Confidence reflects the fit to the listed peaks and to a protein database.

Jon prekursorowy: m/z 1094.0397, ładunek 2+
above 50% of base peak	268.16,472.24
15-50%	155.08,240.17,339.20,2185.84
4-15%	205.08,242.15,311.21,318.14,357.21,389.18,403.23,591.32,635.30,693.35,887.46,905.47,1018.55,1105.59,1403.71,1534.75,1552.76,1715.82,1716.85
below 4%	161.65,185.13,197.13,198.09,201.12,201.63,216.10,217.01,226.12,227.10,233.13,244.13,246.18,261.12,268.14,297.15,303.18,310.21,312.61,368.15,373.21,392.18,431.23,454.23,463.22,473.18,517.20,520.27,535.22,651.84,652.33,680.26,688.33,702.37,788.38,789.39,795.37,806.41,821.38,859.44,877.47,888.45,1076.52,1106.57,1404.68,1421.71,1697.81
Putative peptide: KDLYANTVLSGGTTMYPGIAD (high)
Molecular formula: C96H151N23O33S
Monoisotopic mass: 2186.0565 Da
Precursor error: +3.8 ppm
Intensity explained: 77%
Bond coverage: 12 of 20
Fragment assignments:
y2 205.08
y5 472.24
y6 635.30
b2 244.13
b3 357.21
b4 520.27
b5 591.32
b7 806.41
b8 905.47
b9 1018.55
b10 1105.59
b14 1421.71
b15 1552.76
b16 1715.82
y5-H2O 454.23
b2-H2O 226.12
b2-NH3 227.10
b3-H2O 339.20
b6-NH3 688.33
b7-H2O 788.38
b7-NH3 789.39
b8-H2O 887.46
b8-NH3 888.45
b13-H2O++ 651.84
b13-NH3++ 652.33
b14-H2O 1403.71
b14-NH3 1404.68
b14-H2O++ 702.37
b15-H2O 1534.75
b16-H2O 1697.81
a8 877.47
internal-PG 155.08
internal-IA 185.13
internal-NT-H2O 198.09
internal-TV 201.12
internal-NT 216.10
internal-YP-CO 233.13
internal-GIA 242.15
internal-YP 261.12
internal-PGI 268.16
internal-YPG 318.14
internal-DLY 392.18
internal-YPGI 431.23

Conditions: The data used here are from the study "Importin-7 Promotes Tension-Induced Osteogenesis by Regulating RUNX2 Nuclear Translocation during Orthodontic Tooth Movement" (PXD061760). Sample from Rattus norvegicus. Conditions of this sample: material: bone marrow mesenchymal stem cells (lysate); pull-down: IgG control; extract: immunoprecipitate. enzyme=trypsin. Acquired on Q Exactive. These are deconvoluted peaks, so an ion of higher charge, the precursor included, can appear at its 1+ m/z.